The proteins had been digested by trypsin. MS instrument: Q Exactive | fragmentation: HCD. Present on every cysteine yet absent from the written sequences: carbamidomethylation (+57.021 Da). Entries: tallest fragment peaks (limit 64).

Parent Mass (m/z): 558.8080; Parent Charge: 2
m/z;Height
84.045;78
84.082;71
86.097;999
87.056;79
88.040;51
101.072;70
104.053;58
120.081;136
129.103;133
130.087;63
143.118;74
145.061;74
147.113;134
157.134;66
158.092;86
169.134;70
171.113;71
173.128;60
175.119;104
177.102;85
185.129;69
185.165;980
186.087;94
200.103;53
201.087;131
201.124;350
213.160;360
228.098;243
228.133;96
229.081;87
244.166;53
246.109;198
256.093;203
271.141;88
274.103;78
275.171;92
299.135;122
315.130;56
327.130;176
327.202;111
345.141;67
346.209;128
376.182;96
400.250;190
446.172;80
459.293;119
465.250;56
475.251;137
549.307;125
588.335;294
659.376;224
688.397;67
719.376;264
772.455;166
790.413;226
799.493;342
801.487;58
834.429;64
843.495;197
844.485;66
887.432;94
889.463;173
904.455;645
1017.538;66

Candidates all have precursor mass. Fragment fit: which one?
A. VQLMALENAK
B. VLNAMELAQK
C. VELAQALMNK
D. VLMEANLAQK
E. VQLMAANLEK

B: VLNAMELAQK.

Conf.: 99%
Labelled peaks: imm L/I at 86.10, a2 at 185.17, y8 at 904.46, b2 at 213.16, y5 at 588.34, y6 at 719.38, y7 at 790.41, y1 at 147.11, y1-H2O at 129.10, y3 at 346.21, y4 at 459.29, b3 at 327.20, internal LN at 228.13, internal NA at 186.09, y8-NH3 at 887.43, y2 at 275.17, internal NA-CO at 158.09, internal NAME at 446.17, imm N at 87.06, imm E-H2O at 84.05, imm K-NH3 at 84.08, imm Q at 101.07, internal LA at 185.13, internal LA-CO at 157.13, y9 at 1017.54, y1-NH3 at 130.09, imm M at 104.05, internal AQ at 200.10